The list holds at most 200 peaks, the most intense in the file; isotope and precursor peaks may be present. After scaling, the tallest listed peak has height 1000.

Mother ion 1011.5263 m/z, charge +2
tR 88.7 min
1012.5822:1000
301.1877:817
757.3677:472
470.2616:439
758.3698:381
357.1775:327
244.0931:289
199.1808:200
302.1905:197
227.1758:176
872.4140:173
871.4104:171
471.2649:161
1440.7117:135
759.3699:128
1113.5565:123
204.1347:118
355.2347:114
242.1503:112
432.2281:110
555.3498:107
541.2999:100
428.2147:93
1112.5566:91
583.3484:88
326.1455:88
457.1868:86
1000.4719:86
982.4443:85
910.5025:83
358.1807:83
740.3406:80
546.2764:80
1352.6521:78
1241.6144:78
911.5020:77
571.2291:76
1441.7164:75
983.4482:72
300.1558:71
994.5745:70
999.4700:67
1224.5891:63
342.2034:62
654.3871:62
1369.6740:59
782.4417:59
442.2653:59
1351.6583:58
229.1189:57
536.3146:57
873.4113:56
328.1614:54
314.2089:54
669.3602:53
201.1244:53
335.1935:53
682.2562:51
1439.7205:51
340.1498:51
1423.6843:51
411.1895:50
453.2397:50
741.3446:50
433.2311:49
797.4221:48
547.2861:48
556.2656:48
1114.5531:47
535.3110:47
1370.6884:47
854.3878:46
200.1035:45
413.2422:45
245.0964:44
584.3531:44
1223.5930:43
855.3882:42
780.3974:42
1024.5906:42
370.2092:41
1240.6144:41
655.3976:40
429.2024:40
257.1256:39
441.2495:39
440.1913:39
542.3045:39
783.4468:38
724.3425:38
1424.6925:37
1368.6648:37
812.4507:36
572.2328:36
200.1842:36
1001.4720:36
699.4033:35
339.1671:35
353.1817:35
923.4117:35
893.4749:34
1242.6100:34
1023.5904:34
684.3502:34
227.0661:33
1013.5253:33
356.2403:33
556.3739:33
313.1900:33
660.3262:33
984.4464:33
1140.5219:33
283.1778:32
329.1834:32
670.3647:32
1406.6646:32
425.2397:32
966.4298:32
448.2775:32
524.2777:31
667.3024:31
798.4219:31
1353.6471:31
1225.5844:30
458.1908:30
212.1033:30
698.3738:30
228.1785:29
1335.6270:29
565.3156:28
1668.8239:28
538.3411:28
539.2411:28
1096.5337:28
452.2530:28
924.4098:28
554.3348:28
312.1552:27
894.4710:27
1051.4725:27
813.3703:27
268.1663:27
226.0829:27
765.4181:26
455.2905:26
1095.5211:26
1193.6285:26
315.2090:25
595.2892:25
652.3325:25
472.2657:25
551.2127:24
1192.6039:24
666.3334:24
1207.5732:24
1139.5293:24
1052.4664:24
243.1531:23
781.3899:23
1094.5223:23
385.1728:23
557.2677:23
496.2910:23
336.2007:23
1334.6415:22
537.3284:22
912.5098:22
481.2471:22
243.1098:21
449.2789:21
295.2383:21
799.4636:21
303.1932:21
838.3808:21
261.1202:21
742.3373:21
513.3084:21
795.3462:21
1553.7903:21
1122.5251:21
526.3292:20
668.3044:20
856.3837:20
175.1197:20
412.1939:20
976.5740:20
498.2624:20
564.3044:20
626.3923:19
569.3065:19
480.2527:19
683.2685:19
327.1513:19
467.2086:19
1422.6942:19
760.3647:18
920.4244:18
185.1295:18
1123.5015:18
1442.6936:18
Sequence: no confident match
Neutral mass: 2021.038 Da

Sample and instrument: Organism of origin: Bombyx mori. Recorded for this sample: material: whole animal; time: egg, freshly laid (white); stage: egg. The peptides result from digestion with trypsin. MS/MS on Orbitrap Exploris 480, fragmentation by HCD.